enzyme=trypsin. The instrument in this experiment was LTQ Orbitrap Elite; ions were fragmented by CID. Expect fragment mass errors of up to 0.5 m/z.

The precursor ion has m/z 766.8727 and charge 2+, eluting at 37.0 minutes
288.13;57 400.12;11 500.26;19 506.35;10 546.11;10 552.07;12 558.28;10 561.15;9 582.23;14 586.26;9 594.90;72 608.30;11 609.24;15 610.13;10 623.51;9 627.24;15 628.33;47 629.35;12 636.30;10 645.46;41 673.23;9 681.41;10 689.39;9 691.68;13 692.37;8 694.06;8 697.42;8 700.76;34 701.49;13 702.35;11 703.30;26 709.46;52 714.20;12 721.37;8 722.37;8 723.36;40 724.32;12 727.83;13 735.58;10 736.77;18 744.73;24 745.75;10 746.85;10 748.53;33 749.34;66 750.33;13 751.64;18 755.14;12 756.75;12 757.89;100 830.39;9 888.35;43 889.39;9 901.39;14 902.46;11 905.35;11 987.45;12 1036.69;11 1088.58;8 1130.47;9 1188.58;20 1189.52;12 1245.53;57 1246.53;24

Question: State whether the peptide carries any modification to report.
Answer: No reportable modification.

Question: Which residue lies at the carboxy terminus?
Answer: Arginine, written R.

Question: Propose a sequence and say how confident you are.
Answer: DQTPNFSDKPDLR, probability 0.99

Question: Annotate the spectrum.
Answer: 288.13 (y2); 500.26 (y4); 594.90 (y10++); 628.33 (y5); 629.35 (y5 13C); 645.46 (y11++); 703.30 (b6); 709.46 (y12++); 757.89 (precursor-H2O++); 830.39 (y7); 888.35 (b8-NH3); 889.39 (b8-NH3 13C); 905.35 (b8); 1130.47 (b10); 1188.58 (y10); 1189.52 (y10 13C); 1245.53 (b11); 1246.53 (b11 13C)